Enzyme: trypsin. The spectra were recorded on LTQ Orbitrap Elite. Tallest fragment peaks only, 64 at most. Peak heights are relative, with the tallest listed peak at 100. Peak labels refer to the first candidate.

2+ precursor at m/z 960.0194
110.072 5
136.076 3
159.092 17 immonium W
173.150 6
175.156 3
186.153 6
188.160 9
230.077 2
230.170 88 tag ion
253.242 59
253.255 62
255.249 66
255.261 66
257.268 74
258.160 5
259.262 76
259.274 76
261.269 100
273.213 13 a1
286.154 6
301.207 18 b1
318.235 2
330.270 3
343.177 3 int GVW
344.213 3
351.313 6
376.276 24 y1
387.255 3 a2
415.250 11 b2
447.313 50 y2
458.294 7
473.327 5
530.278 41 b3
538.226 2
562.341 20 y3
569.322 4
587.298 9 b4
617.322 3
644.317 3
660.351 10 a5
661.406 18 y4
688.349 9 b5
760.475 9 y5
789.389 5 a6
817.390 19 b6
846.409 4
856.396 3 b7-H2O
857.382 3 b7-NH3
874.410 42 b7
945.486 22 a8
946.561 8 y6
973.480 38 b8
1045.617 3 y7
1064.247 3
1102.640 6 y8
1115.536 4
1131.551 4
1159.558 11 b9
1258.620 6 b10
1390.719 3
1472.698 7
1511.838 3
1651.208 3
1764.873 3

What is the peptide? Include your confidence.
[TMT6plex]-ANDGTEGVWVVDAK[TMT6plex] (secure)